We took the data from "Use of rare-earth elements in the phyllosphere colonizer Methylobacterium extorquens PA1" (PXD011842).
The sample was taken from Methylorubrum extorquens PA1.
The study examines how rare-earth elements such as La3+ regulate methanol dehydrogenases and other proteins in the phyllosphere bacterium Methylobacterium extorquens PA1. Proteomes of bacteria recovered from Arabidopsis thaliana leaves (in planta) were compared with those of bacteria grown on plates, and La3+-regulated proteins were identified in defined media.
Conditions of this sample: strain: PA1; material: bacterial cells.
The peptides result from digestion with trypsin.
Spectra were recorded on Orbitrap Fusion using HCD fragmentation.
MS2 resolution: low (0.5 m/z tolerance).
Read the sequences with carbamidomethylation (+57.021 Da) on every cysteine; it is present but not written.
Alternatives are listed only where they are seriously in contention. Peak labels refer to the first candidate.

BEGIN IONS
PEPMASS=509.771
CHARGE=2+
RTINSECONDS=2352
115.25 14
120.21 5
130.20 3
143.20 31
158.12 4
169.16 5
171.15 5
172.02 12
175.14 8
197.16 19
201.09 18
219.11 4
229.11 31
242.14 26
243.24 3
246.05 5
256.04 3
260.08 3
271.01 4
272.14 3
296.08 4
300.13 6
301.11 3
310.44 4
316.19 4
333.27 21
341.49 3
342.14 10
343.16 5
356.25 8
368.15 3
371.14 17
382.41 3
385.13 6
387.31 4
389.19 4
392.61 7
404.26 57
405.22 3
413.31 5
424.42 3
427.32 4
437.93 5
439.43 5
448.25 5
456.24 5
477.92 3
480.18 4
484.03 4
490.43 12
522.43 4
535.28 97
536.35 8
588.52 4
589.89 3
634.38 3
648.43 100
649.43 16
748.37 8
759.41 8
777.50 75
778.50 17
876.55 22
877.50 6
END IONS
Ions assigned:
  115.25 a2
  143.20 b2
  158.12 y1-NH3
  175.14 y1
  242.14 b3
  333.27 y3
  371.14 b4
  404.26 y4
  405.22 y4 M+1
  535.28 y5
  536.35 y5 M+1
  648.43 y6
  649.43 y6 M+1
  759.41 y7-H2O
  777.50 y7
  778.50 y7 M+1
  876.55 y8
  877.50 y8 M+1
Top candidate: AAVELMASAR 0.99
Modified residues: none
Chemical formula: C42H75N13O14S
Theoretical neutral mass: 1017.5277 Da
From protein: Acetolactate synthase (KEC54_27820, A0AAX3WHF4)
Position in protein: 198-207
Organism: Methylorubrum extorquens
Precursor neutral mass: 1017.527 Da